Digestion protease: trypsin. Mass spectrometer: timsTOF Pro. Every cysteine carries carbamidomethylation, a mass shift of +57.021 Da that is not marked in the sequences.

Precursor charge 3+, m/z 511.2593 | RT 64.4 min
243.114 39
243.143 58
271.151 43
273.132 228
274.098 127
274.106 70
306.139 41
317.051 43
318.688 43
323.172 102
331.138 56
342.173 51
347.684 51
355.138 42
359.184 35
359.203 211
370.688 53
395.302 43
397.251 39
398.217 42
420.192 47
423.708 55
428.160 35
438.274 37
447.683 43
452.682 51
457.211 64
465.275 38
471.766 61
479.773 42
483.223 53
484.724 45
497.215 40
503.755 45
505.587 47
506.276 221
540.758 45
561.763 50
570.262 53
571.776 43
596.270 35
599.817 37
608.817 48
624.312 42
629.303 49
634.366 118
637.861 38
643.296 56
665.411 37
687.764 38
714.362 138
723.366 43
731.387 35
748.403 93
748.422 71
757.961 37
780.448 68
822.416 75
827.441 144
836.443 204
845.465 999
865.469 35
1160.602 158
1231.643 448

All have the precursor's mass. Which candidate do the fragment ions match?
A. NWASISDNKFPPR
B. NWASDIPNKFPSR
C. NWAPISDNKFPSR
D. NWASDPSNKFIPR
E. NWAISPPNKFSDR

NWASDIPNKFPSR, labeled B. How many b and y ions match? 2 for A, 8 for B, 6 for C, 3 for D and 2 for E.

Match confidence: high, 99%
Fragment assignments: y7 at 845.465; y11 at 1231.643; a2 at 273.132; y4 at 506.276; y3 at 359.203; y10 at 1160.602; y7-H2O at 827.441; y5 at 634.366; y6 at 748.403; NK internal at 243.143; y3-NH3 at 342.173; p-NH3^3 at 505.587; b3-NH3 at 355.138; y8^2 at 479.773; y6-NH3 at 731.387